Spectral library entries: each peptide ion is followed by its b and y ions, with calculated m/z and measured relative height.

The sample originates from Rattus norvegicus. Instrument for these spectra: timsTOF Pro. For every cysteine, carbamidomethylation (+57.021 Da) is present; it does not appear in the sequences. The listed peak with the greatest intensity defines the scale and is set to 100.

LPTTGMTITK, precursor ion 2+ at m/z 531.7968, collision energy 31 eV
(248.160) 46 <y2>;
(312.192) 78 <b3>;
(462.292) 36 <y4>;
(593.333) 39 <y5>;
(601.301) 49 <b6>;
(650.354) 70 <y6>;
(702.349) 95 <b7>;
(751.402) 64 <y7>;
(815.433) 22 <b8>;
(852.450) 92 <y8>;
(916.481) 30 <b9>;
(949.502) 100 <y9>

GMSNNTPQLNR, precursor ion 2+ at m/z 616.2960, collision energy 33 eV
(390.144) 100 <b4>;
(402.246) 58 <y3>;
(504.187) 33 <b5>;
(530.305) 37 <y4>;
(605.235) 58 <b6>;
(627.357) 86 <y5>;
(702.288) 45 <b7>;
(728.405) 93 <y6>;
(830.346) 39 <b8>;
(842.448) 39 <y7>;
(943.430) 44 <b9>;
(956.491) 35 <y8>;
(1043.523) 29 <y9>;
(1057.473) 39 <b10>

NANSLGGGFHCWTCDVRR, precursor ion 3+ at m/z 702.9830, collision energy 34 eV
(300.130) 20 <b3>;
(387.162) 18 <b4>;
(430.288) 12 <y3>;
(496.740) 14 <y7++>;
(500.246) 6 <b5>;
(645.285) 21 <y9++>;
(671.311) 26 <b8>;
(747.330) 25 <y11++>;
(775.841) 27 <y12++>;
(781.817) 18 <b14++>;
(804.351) 100 <y13++>;
(818.379) 17 <b9>;
(860.893) 61 <y14++>;
(904.409) 19 <y15++>;
(955.438) 30 <b10>;
(961.431) 90 <y16++>;
(966.915) 15 <b17++>;
(992.473) 6 <y7>;
(996.949) 20 <y17++>;
(1301.548) 2 <b12>

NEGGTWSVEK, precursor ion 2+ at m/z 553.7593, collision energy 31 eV
(244.093) 14 <b2>;
(276.155) 37 <y2>;
(301.114) 12 <b3>;
(358.136) 7 <b4>;
(375.224) 13 <y3>;
(459.183) 5 <b5>;
(462.256) 41 <y4>;
(648.335) 27 <y5>;
(732.295) 3 <b7>;
(749.383) 18 <y6>;
(806.404) 19 <y7>;
(831.363) 7 <b8>;
(863.426) 100 <y8>;
(992.468) 18 <y9>

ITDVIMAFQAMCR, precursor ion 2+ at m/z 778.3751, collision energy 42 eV
(330.166) 100 <b3>;
(335.150) 96 <y2>;
(429.234) 70 <b4>;
(466.190) 68 <y3>;
(537.227) 41 <y4>;
(542.318) 84 <b5>;
(665.286) 67 <y5>;
(812.354) 64 <y6>;
(883.391) 86 <y7>;
(891.464) 42 <b8>;
(1014.432) 93 <y8>;
(1127.516) 82 <y9>;
(1226.584) 61 <y10>;
(1341.611) 47 <y11>;
(1442.659) 10 <y12>

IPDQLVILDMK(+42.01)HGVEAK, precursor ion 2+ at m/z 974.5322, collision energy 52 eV
(326.171) 35 <b3>;
(347.193) 34 <y3>;
(446.261) 28 <y4>;
(454.230) 59 <b4>;
(503.282) 29 <y5>;
(567.314) 53 <b5>;
(640.341) 100 <y6>;
(666.382) 40 <b6>;
(779.466) 31 <b7>;
(810.447) 20 <y7>;
(892.550) 22 <b8>;
(941.487) 26 <y8>;
(1007.577) 23 <b9>;
(1056.514) 26 <y9>;
(1138.618) 42 <b10>;
(1169.598) 14 <y10>;
(1282.682) 17 <y11>;
(1308.723) 11 <b11>;
(1381.751) 22 <y12>;
(1445.782) 15 <b12>;
(1494.835) 23 <y13>;
(1502.804) 21 <b13>

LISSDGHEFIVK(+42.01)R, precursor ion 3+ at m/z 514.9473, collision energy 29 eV
(314.207) 15 <b3>;
(345.224) 12 <y2>;
(444.293) 9 <y3>;
(485.777) 13 <y7++>;
(514.288) 21 <y8++>;
(557.377) 13 <y4>;
(571.801) 24 <y9++>;
(615.317) 12 <y10++>;
(658.833) 100 <y11++>;
(704.445) 31 <y5>;
(710.347) 7 <b7>;
(715.375) 28 <y12++>;
(833.488) 13 <y6>;
(970.547) 12 <y7>;
(1027.568) 12 <y8>;
(1142.595) 6 <y9>;
(1229.627) 2 <y10>

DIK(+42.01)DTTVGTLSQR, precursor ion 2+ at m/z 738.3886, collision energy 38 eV
(303.178) 21 <y2>;
(390.210) 47 <y3>;
(399.224) 57 <b3>;
(503.294) 22 <y4>;
(514.251) 61 <b4>;
(604.341) 41 <y5>;
(615.298) 7 <b5>;
(661.363) 100 <y6>;
(716.346) 14 <b6>;
(760.431) 67 <y7>;
(815.415) 33 <b7>;
(861.479) 74 <y8>;
(962.527) 31 <y9>;
(973.484) 18 <b9>;
(1077.553) 53 <y10>;
(1247.659) 38 <y11>

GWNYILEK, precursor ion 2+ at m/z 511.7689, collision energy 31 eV
(244.108) 100 <b2>;
(389.239) 73 <y3>;
(502.324) 76 <y4>;
(521.214) 42 <b4>;
(634.298) 15 <b5>;
(665.387) 37 <y5>;
(779.430) 63 <y6>